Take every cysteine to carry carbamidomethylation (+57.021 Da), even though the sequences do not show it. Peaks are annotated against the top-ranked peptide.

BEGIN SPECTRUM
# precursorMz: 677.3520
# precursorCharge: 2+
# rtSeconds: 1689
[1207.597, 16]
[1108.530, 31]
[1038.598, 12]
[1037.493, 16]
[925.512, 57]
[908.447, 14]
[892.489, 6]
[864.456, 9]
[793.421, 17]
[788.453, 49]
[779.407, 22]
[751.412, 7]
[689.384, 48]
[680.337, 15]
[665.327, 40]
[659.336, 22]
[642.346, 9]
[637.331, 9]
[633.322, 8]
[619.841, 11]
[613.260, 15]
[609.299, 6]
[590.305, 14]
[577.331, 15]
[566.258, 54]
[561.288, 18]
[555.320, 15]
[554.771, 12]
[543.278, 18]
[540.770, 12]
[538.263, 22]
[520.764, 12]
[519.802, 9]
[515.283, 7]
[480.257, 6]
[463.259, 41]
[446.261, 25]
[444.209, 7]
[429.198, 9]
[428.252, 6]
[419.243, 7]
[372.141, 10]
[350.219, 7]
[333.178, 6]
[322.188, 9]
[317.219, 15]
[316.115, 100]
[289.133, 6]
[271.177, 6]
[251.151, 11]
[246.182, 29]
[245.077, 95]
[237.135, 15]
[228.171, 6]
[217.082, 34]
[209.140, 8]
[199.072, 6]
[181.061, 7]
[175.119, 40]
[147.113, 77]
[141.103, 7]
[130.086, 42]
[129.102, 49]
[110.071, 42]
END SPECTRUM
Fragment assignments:
147.113 y1 +K
246.182 y2 +V
317.219 y3 +A
446.261 y4 +E
561.288 y5 +N(deam)
689.384 y6 +K
788.453 y7 +V
925.512 y8 +H
463.259 y8^2
1038.598 y9 +L
519.802 y9^2
555.320 y10^2 +A
619.841 y11^2 +E
245.077 b2 +DE
316.115 b3 +A
429.198 b4 +L
566.258 b5 +H
665.327 b6 +V
793.421 b7 +K
908.447 b8 +N(deam)
1037.493 b9 +E
1108.530 b10 +A
554.771 b10^2
1207.597 b11 +V
129.102 y1-18
130.086 y1-17
228.171 y2-18
428.252 y4-18
543.278 y5-18
217.082 a2
538.263 a5
637.331 a6
209.140 internal-HV-28
237.135 internal-HV
251.151 internal-LH
322.188 internal-ALH
350.219 internal-LHV
444.209 internal-KN(deam)EA
480.257 internal-HVKN(deam)
110.071 immonium H
Plausible peptides:
  DEALHVKN(deam)EAVK: 0.99
PTMs: deamidation on N8; Calculated monoisotopic mass: 1352.6936 Da; Precursor mass error: -3.1 ppm; Matched intensity: 80%; Bond coverage: 11 of 11; Protein match: Microtubule-associated protein 1A (MAP1A, P78559); Position in protein: 1391-1402; Order taken from the database: none

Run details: The sample was obtained from Homo sapiens. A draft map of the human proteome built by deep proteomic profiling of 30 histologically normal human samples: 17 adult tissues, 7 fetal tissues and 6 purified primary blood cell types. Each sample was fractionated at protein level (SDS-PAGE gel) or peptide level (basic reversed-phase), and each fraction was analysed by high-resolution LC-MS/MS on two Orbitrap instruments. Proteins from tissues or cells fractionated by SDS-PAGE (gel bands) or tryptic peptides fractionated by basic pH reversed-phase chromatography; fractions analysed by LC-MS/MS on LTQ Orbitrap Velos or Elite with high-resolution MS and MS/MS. Protease: trypsin. The experiment used HCD for fragmentation.